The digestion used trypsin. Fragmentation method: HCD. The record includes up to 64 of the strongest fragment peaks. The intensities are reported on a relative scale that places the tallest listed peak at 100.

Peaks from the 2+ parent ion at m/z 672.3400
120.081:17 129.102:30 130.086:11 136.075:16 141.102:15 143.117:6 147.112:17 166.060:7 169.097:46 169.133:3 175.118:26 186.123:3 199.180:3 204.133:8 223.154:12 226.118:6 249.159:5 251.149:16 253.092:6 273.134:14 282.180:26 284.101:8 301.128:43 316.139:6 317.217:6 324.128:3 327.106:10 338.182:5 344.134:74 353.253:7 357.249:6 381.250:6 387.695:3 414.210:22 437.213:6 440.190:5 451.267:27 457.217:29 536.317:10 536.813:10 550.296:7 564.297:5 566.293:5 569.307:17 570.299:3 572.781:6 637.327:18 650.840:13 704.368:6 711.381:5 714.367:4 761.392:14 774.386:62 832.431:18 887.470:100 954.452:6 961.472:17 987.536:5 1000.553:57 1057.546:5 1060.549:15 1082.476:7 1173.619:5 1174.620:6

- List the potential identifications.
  {"[Carbamyl]-YHIIHADIYR": "strong, 90%"}

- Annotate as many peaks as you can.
  y7+ 887.470; b2+ 344.134; y6+ 774.386; y8+ 1000.553; b3+ 457.217; y3+ 451.267; y1+ 175.118; y5+ 637.327; y9++ 569.307; int. HI 251.149; imm(Y) 136.075; int. HI-CO 223.154; int. IHAD 437.213; a2+ 316.139; y2+ 338.182; y4+ 566.293; int. HAD 324.128; b4+ 570.299; y6++ 387.695

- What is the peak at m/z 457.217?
  The annotation at m/z 457.217 is b3+, which stands for the first 3 residues (YHI), charge 1+.

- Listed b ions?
  b2, b3 and b4.

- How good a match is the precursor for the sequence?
  The mass error is -9.5 ppm, as the calculated m/z is 672.3464.

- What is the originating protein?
  Methionine--tRNA ligase, cytoplasmic (MARS1, P56192), residues 336 to 345.